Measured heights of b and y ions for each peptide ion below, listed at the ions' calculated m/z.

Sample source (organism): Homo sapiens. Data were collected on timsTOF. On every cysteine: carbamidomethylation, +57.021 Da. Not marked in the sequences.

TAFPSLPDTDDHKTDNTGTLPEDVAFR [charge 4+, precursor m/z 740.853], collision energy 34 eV
- mass:320.160 intensity:2847 id:b3
- mass:393.224 intensity:4475 id:y3
- mass:417.211 intensity:3254 id:y7 2+
- mass:417.213 intensity:6880 id:b4
- mass:492.293 intensity:1322 id:y4
- mass:607.320 intensity:1559 id:y5
- mass:617.329 intensity:1593 id:b6
- mass:649.288 intensity:1797 id:b12 2+
- mass:736.362 intensity:2644 id:y6
- mass:832.418 intensity:1763 id:y15 2+
- mass:833.415 intensity:10000 id:y7
- mass:1104.568 intensity:1288 id:y10
- mass:1172.538 intensity:2238 id:y21 2+
- mass:1434.686 intensity:339 id:y13

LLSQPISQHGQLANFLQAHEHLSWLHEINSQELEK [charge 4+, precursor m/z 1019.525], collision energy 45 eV
- mass:442.266 intensity:4343 id:b4
- mass:539.319 intensity:6802 id:b5
- mass:652.403 intensity:3853 id:b6
- mass:733.373 intensity:901 id:y6
- mass:806.902 intensity:3689 id:y13 2+
- mass:847.416 intensity:901 id:y7
- mass:874.478 intensity:6147 id:b16 2+
- mass:960.500 intensity:7378 id:y8
- mass:996.495 intensity:4836 id:y16 2+
- mass:1004.552 intensity:8115 id:b9
- mass:1042.555 intensity:2869 id:b19 2+
- mass:1065.024 intensity:6475 id:y17 2+
- mass:1100.543 intensity:10000 id:y18 2+
- mass:1164.572 intensity:5576 id:y19 2+
- mass:1351.670 intensity:4016 id:y22 2+
- mass:1425.246 intensity:6313 id:b25 2+
- mass:1612.797 intensity:4426 id:y13

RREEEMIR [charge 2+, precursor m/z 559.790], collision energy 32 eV
- mass:313.210 intensity:4900 id:b2
- mass:419.243 intensity:6621 id:y3
- mass:442.252 intensity:3376 id:b3
- mass:548.286 intensity:3179 id:y4
- mass:571.295 intensity:3643 id:b4
- mass:677.329 intensity:4304 id:y5
- mass:700.337 intensity:3179 id:b5
- mass:806.371 intensity:10000 id:y6
- mass:831.378 intensity:2847 id:b6
- mass:944.462 intensity:4304 id:b7
- mass:962.472 intensity:4570 id:y7

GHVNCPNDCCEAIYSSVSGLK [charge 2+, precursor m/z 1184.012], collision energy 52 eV
- mass:260.197 intensity:10000 id:y2
- mass:404.250 intensity:3396 id:y4
- mass:408.199 intensity:4465 id:b4
- mass:568.230 intensity:1698 id:b5
- mass:590.351 intensity:1761 id:y6
- mass:677.383 intensity:2830 id:y7
- mass:1214.414 intensity:4592 id:b10

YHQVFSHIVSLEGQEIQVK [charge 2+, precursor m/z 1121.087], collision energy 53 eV
- mass:301.130 intensity:9873 id:b2
- mass:374.240 intensity:8335 id:y3
- mass:429.188 intensity:1282 id:b3
- mass:528.257 intensity:10000 id:b4
- mass:616.366 intensity:3845 id:y5
- mass:675.325 intensity:6284 id:b5
- mass:744.425 intensity:7690 id:y6
- mass:762.357 intensity:3589 id:b6
- mass:801.446 intensity:5640 id:y7
- mass:930.489 intensity:5127 id:y8
- mass:1012.500 intensity:8975 id:b8
- mass:1130.605 intensity:1538 id:y10

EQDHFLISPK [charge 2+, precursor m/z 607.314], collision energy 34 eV
- mass:244.166 intensity:5605 id:y2
- mass:331.198 intensity:7422 id:y3
- mass:373.135 intensity:6211 id:b3
- mass:444.282 intensity:4773 id:y4
- mass:510.194 intensity:6289 id:b4
- mass:557.366 intensity:7803 id:y5
- mass:657.263 intensity:1666 id:b5
- mass:704.434 intensity:10000 id:y6
- mass:770.347 intensity:3635 id:b6
- mass:841.493 intensity:4167 id:y7
- mass:883.431 intensity:2576 id:b7
- mass:956.520 intensity:3181 id:y8
- mass:970.463 intensity:4622 id:b8
- mass:1084.579 intensity:5381 id:y9

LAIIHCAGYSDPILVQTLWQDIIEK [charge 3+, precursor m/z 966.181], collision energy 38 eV
- mass:276.155 intensity:1796 id:y2
- mass:389.239 intensity:1338 id:y3
- mass:500.258 intensity:2676 id:b9 2+
- mass:502.324 intensity:2712 id:y4
- mass:573.314 intensity:2360 id:y9 2+
- mass:601.287 intensity:3345 id:b11 2+
- mass:617.350 intensity:1091 id:y5
- mass:637.343 intensity:3169 id:y10 2+
- mass:649.814 intensity:7817 id:b12 2+
- mass:686.877 intensity:3521 id:y11 2+
- mass:706.356 intensity:3311 id:b13 2+
- mass:708.386 intensity:3064 id:b6
- mass:743.419 intensity:3169 id:y12 2+
- mass:745.409 intensity:2676 id:y6
- mass:762.898 intensity:10000 id:b14 2+
- mass:779.423 intensity:669 id:b7
- mass:799.961 intensity:1936 id:y13 2+
- mass:812.432 intensity:2781 id:b15 2+
- mass:836.445 intensity:2781 id:b8
- mass:848.488 intensity:317 id:y14 2+
- mass:876.461 intensity:2324 id:b16 2+
- mass:906.001 intensity:2253 id:y15 2+
- mass:926.985 intensity:2642 id:b17 2+
- mass:931.488 intensity:4084 id:y7
- mass:983.527 intensity:1691 id:b18 2+
- mass:999.508 intensity:1162 id:b9
- mass:1044.572 intensity:916 id:y8
- mass:1086.540 intensity:2183 id:b10
- mass:1145.620 intensity:775 id:y9
- mass:1201.567 intensity:387 id:b11
- mass:1254.651 intensity:1760 id:b22 2+
- mass:1273.679 intensity:1162 id:y10
- mass:1311.193 intensity:2429 id:b23 2+
- mass:1372.747 intensity:317 id:y11
- mass:1485.831 intensity:986 id:y12